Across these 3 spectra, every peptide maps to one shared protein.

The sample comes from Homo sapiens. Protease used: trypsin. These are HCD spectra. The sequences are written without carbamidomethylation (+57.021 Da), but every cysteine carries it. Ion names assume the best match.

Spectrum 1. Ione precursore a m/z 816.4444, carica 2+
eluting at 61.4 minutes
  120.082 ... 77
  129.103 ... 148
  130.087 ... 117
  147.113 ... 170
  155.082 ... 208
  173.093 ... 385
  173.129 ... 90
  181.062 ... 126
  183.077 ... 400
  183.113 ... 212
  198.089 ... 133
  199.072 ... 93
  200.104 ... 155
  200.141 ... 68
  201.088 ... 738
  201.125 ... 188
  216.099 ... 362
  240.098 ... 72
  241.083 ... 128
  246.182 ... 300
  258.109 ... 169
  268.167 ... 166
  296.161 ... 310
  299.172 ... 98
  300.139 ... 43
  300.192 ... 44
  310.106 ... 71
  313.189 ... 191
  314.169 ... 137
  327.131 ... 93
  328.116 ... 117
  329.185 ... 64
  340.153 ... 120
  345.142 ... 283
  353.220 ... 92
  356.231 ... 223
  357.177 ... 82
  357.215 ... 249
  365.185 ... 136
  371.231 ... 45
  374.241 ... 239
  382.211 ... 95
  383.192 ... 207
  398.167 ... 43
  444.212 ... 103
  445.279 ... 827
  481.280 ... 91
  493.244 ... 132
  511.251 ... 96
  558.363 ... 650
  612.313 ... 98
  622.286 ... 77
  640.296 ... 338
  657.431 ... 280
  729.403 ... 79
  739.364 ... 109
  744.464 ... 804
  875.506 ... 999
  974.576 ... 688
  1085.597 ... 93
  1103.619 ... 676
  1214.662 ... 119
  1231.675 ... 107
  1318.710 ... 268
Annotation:
ion	m/z
y1-H2O	129.10
y1-NH3	130.09
y1	147.11
a2	173.09
int(LS-CO)	173.13
b2-H2O	183.08
int(LS-H2O)	183.11
int(SQ-H2O)	198.09
int(AQ)	200.10
b2	201.09
int(LS)	201.13
int(SQ)	216.10
int(QE-H2O)	240.10
y2	246.18
int(QE)	258.11
b3-H2O	296.16
int(AQV)	299.17
int(SVI)	300.19
int(IAQ)	313.19
b3	314.17
int(SQE-H2O)	327.13
int(LSQ)	329.19
int(SQE)	345.14
y3-H2O	356.23
int(QEV)	357.18
y3-NH3	357.22
int(SVIA)	371.23
y3	374.24
b4-H2O	383.19
int(SQEV)	444.21
y4	445.28
b5-H2O	511.25
y5	558.36
b6-H2O	640.30
y6	657.43
b7-H2O	739.36
y7	744.46
y8	875.51
y9	974.58
y10-H2O	1085.60
y10	1103.62
y11	1231.68
y12	1318.71
Proposed peptides:
  EALSQEVMSVIAQVK: 99%

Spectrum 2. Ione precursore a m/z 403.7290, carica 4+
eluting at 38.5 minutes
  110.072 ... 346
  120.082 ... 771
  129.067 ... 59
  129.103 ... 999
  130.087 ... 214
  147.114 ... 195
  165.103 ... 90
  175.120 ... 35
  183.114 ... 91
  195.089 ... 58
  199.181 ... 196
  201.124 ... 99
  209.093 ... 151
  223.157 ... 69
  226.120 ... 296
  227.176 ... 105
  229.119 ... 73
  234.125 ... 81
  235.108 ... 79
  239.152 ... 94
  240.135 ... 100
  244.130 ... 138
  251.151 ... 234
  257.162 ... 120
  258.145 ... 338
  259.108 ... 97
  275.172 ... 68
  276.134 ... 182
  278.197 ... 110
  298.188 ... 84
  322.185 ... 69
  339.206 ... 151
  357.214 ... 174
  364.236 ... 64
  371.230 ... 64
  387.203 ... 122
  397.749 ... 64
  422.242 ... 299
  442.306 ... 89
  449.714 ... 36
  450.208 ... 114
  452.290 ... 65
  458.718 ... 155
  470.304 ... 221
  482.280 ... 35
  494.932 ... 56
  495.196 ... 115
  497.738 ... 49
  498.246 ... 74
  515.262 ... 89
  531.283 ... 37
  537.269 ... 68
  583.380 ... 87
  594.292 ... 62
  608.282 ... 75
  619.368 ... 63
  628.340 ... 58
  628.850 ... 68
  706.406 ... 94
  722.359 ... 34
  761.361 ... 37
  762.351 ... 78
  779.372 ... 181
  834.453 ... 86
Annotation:
ion	m/z
immonium H	110.07
immonium F	120.08
y1-H2O	129.10
y1-NH3	130.09
y1	147.11
int(HG)	195.09
int(LI-CO)	199.18
a2	201.12
int(LH-CO)	223.16
int(LI)	227.18
b2	229.12
int(DK)	244.13
int(LH)	251.15
y2-H2O	257.16
y2-NH3	258.15
y2	275.17
int(FQ)	276.13
b3-H2O	339.21
b3	357.21
int(ILH)	364.24
y3	422.24
a4	442.31
y8-H2O++	449.71
y8-NH3++	450.21
b4-H2O	452.29
y8++	458.72
b4	470.30
y9++	515.26
y4	537.27
b5	583.38
y5	594.29
y11++	628.34
y6	722.36
y7-H2O	761.36
y7-NH3	762.35
y7	779.37
Proposed peptides:
  LDKLILHGQGDFQK: 99%

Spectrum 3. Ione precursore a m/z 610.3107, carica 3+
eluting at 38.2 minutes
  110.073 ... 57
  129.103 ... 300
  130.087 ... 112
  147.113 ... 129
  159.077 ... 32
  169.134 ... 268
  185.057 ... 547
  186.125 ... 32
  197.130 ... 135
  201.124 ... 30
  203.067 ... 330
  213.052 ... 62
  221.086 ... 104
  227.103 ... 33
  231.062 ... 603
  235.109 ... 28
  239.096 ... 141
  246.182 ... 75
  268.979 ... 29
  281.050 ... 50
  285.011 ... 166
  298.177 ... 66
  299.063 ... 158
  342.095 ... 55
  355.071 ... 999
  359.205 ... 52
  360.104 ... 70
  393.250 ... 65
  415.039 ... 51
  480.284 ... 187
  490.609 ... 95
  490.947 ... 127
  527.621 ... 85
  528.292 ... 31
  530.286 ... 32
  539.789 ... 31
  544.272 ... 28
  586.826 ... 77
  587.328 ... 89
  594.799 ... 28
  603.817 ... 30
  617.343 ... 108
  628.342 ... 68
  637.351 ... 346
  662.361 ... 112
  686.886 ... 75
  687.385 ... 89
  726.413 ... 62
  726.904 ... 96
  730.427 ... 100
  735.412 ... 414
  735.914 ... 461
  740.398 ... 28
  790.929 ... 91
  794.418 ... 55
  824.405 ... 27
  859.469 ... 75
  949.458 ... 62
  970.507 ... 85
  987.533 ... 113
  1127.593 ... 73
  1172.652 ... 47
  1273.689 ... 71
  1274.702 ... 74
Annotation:
ion	m/z
immonium H	110.07
y1-H2O	129.10
y1-NH3	130.09
y1	147.11
int(TG)	159.08
int(GK)	186.13
y3++	197.13
int(VT)	201.12
a2	203.07
b2-H2O	213.05
int(EP)	227.10
b2	231.06
int(SF)	235.11
y2	246.18
int(PVT)	298.18
b3-H2O	342.10
b3	360.10
y3	393.25
y4	480.28
y13+++	490.61
y13+++ 13C	490.95
y10++	586.83
y10++ 13C	587.33
y5	617.34
y11-H2O++	628.34
y11++	637.35
y12++	686.89
y12++ 13C	687.39
y13-H2O++	726.41
y13-NH3++	726.90
y6	730.43
y13++	735.41
y13++ 13C	735.91
y14-H2O++	790.93
y7	859.47
y8-NH3	970.51
y8	987.53
y10	1172.65
y11	1273.69
y11 13C	1274.70
Proposed peptides:
  DDEPVTGKQELHSFVK: 99%

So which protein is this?
Alpha-protein kinase 1 (ALPK1, Q96QP1).

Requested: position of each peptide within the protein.
DDEPVTGKQELHSFVK (341-356), EALSQEVMSVIAQVK (402-416), LDKLILHGQGDFQK (441-454).

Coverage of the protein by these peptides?
covered=45; length=1244 residues; coverage=4%